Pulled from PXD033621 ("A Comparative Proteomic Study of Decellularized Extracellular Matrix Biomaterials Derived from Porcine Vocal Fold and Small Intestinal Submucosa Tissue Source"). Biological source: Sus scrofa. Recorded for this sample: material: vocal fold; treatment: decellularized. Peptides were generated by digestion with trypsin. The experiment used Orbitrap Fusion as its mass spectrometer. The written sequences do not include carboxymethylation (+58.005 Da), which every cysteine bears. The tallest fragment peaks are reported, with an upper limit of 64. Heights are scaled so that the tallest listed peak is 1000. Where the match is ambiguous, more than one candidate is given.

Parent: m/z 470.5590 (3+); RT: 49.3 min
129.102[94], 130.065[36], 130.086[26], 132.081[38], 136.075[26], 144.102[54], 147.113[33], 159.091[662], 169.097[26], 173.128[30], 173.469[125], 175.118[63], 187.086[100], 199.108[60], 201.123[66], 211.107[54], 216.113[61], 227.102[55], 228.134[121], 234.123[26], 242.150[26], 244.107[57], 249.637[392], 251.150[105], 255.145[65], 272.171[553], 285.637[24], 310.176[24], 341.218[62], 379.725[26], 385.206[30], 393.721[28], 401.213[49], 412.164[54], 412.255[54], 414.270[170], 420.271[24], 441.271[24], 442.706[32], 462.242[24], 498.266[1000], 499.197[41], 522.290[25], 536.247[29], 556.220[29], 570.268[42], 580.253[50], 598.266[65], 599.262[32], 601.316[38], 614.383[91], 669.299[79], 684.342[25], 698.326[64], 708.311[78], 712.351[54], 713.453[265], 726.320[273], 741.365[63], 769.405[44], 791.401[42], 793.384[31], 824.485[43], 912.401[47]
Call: LHCSVAGWPEPR
Reliability: 99%
Close rivals: none
Calculated mass: 1408.6558 Da; Bond coverage: 10 of 11; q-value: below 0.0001; Observed mass: 1408.655 Da; Order taken from the database: L1-H2
Matched peaks:
- 175.118: y1+
- 272.171: y2+
- 401.213: y3+
- 498.266: y4+
- 249.637: y4++
- 684.342: y5+
- 741.365: y6+
- 251.150: b2+
- 412.164: b3+
- 499.197: b4+
- 598.266: b5+
- 669.299: b6+
- 726.320: b7+
- 912.401: b8+
- 255.145: y2-NH3+
- 708.311: b7-H2O+
- 570.268: a5+
- 698.326: a7+
- 199.108: internal-PE-CO
- 216.113: internal-GW-CO
- 227.102: internal-PE
- 228.134: internal-VAG
- 244.107: internal-GW
- 159.091: immonium W